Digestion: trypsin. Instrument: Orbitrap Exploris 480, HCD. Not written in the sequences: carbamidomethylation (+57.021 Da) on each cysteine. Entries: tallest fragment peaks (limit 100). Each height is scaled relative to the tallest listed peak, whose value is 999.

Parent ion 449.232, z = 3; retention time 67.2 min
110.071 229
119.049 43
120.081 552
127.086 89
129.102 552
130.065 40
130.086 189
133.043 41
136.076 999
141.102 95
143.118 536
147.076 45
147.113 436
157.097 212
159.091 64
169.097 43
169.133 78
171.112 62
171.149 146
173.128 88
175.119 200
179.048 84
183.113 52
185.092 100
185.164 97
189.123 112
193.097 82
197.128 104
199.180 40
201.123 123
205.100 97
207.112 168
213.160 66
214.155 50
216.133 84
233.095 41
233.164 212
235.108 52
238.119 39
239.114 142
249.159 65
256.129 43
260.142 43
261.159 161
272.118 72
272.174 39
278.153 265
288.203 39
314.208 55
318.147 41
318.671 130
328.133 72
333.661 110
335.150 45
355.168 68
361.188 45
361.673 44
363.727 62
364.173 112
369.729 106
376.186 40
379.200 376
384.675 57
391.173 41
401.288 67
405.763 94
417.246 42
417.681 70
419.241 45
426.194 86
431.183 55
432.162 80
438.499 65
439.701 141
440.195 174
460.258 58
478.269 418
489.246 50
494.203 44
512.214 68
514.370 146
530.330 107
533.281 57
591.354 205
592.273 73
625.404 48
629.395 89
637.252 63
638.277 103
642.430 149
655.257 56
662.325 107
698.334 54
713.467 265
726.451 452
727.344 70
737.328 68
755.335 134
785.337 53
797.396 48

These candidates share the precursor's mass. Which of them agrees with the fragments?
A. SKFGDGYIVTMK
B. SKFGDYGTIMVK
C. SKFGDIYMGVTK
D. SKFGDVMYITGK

A
Series b and y, matched ions: 8 for A, 4 for B, 2 for C and 2 for D.

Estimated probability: 0.99
Matched peaks: {"147.113": "y1 +K", "278.153": "y2 +M", "379.200": "y3 +T", "478.269": "y4 +V", "591.354": "y5 +I", "216.133": "b2 +SK", "592.273": "b6", "755.335": "b7 +Y", "129.102": "y1-H2O", "130.086": "y1-NH3", "260.142": "y2-H2O", "361.188": "y3-H2O", "460.258": "y4-H2O", "737.328": "b7-H2O", "727.344": "a7", "314.208": "int IVT", "120.081": "Imm-F", "136.076": "Imm-Y"}
Likely co-fragmented peptide: SPAQILLR, 2+, precursor 449.28. Ions: y1 175.119, b2 185.092, b3 256.129, y2 288.203, y3 401.288, y4 514.370, y5 642.430, y6 713.467